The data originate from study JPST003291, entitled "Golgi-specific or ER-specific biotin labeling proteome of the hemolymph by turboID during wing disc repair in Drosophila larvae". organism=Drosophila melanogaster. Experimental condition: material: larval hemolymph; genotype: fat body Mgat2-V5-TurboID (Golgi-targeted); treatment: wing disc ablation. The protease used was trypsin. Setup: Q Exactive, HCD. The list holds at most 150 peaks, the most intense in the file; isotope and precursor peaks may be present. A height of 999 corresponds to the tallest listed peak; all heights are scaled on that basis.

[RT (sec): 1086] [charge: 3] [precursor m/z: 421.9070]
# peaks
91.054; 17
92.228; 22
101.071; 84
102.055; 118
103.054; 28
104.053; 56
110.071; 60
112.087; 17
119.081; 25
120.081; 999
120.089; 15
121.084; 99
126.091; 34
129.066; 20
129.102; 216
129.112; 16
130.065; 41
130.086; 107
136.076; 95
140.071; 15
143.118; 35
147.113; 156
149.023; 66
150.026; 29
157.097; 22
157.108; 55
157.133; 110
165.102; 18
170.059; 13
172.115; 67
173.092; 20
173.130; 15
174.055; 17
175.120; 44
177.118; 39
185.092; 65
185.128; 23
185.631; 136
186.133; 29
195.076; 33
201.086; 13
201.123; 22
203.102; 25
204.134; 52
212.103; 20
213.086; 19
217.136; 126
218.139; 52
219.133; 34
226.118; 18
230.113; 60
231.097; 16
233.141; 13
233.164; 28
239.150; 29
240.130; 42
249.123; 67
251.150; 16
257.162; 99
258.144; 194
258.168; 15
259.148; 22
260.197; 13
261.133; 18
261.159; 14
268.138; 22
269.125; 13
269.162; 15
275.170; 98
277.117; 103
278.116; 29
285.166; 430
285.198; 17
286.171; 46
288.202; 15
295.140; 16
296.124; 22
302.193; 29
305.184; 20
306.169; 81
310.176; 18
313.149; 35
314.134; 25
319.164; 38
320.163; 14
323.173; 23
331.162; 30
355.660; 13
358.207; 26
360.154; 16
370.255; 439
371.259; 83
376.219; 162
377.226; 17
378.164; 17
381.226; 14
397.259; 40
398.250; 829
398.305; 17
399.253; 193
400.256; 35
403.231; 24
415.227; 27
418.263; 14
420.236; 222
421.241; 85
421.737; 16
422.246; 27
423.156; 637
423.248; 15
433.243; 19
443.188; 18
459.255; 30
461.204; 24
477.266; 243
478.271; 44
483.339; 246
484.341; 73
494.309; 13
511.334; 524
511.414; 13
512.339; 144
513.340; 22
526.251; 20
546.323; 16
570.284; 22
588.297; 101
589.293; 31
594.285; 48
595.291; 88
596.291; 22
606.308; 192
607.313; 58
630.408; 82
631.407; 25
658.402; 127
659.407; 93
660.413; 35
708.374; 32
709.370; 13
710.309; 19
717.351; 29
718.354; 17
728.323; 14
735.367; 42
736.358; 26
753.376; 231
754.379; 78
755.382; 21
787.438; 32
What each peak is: 147.113 = y1 +K, 275.170 = y2 +Q, 376.219 = y3 +T, 477.266 = y4 +T, 606.308 = y5 +E, 753.376 = y6 +F, 285.166 = b2 +RQ, 398.250 = b3 +I, 511.334 = b4 +L, 658.402 = b5 +F, 787.438 = b6 +E, 129.102 = y1-H2O, 130.086 = y1-NH3, 257.162 = y2-H2O, 258.144 = y2-NH3, 358.207 = y3-H2O, 459.255 = y4-H2O, 588.297 = y5-H2O, 735.367 = y6-H2O, 268.138 = b2-NH3, 381.226 = b3-NH3, 494.309 = b4-NH3, 129.112 = a1, 370.255 = a3, 483.339 = a4, 630.408 = a5, 185.092 = internal-TT-H2O, 203.102 = internal-TT, 212.103 = internal-TQ-H2O, 213.086 = internal-ET-H2O, 230.113 = internal-TQ, 231.097 = internal-ET, 233.164 = internal-LF-CO, 249.123 = internal-FE-CO, 261.159 = internal-LF, 277.117 = internal-FE, 313.149 = internal-TTQ-H2O, 331.162 = internal-TTQ, 360.154 = internal-FET-H2O, 378.164 = internal-FET, 101.071 = imm(Q), 102.055 = imm(E), 112.087 = imm(R-NH3), 120.081 = imm(F), 121.084 = imm(F) isotope, 258.168 = y2-H2O isotope, 259.148 = y2-NH3 isotope, 286.171 = b2 isotope, 371.259 = a3 isotope, 377.226 = y3 isotope, 399.253 = b3 isotope, 400.256 = b3 2nd isotope, 478.271 = y4 isotope, 484.341 = a4 isotope, 512.339 = b4 isotope, 513.340 = b4 2nd isotope, 607.313 = y5 isotope, 631.407 = a5 isotope, 659.407 = b5 isotope, 660.413 = b5 2nd isotope, 754.379 = y6 isotope, 755.382 = y6 2nd isotope
Sequence: RQILFETTQK, high, 99%
Molecular formula: C56H94N16O17 | Precursor mass error: +0.7 ppm | Matched intensity: 67% | Backbone bonds with an ion: 8 of 9 | Organism: Drosophila melanogaster | Precursor neutral mass: 1262.699 Da | Residues whose order the peaks leave open: R1-Q2